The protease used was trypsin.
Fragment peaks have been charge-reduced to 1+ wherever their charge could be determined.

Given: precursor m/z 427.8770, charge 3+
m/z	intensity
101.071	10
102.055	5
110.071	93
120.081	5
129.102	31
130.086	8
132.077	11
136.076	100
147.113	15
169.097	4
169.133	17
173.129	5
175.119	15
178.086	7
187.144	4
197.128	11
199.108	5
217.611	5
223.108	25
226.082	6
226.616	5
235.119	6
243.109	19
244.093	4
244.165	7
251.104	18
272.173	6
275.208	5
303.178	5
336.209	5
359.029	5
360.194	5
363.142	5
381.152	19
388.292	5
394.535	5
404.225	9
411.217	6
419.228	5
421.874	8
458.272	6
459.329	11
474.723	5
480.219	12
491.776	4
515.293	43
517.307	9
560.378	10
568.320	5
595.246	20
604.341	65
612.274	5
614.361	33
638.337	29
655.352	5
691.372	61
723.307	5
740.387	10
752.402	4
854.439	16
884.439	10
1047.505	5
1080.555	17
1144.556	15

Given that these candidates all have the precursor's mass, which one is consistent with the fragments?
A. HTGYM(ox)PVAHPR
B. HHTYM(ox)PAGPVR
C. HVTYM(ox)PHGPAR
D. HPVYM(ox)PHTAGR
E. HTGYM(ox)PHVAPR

Answer: D
In terms of matched b and y ions, the counts are 3 for A, 2 for B, 2 for C, 8 for D and 3 for E.

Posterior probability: 99%
Peak assignments: 110.07 is immonium H; 136.08 is immonium Y; 175.12 is y1; 235.12 is b2; 303.18 is y3; 360.19 is internal PVY; 404.23 is y4; 421.87 is prec-H2O+++; 474.72 is y8++; 638.34 is y6; 884.44 is y8-CH4SO; 1047.51 is y9; 1080.56 is y10-CH4SO; 1144.56 is y10